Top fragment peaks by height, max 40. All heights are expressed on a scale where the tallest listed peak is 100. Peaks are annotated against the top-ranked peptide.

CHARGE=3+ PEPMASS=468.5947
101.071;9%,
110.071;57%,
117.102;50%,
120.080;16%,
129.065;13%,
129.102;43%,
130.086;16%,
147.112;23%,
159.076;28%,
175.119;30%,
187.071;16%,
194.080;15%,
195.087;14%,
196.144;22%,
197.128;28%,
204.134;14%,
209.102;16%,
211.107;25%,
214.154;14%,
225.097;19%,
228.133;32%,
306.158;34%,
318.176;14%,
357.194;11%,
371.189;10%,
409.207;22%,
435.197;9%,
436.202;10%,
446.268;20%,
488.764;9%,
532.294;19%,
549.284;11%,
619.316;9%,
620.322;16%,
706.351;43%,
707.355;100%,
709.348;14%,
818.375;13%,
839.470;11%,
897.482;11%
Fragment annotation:
101.071	a1
110.071	immonium H
129.102	y1-18
130.086	y1-17
147.112	y1
204.134	y2
214.154	a2
318.176	y3
371.189	b7-18(2+)
488.764	y9(2+)
839.470	y8
Interpretation: QIVSHGHLTLNGK
Assignment confidence: probable, 95%
Other contenders: none found
Mods: none | Calculated mass: 1402.7681 Da | Error: -4.1 ppm | Protein match: Small ribosomal subunit protein uS4 (rpsD, A0A0K2G9P3) | Residues the ladder does not order: Q1-S4, G6-L10

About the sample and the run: Sample species: Nitrospira moscoviensis. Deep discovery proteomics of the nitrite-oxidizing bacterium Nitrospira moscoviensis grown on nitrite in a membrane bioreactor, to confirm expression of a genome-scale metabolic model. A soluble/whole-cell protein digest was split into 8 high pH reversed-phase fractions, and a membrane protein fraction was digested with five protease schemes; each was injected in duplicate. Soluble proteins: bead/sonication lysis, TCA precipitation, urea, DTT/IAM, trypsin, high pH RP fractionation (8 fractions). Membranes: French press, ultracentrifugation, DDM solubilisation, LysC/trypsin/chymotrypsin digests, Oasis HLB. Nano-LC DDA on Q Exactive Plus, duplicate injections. Sample conditions: run type: fraction series; strain: M-1; genome: NZ_CP011801.1; material: cells; medium: NOB mineral salts medium with nitrite; setting: membrane bioreactor, steady state; extract: soluble protein fraction, high pH reversed-phase fractionated; fraction: high pH fraction 8. Cleaved with trypsin.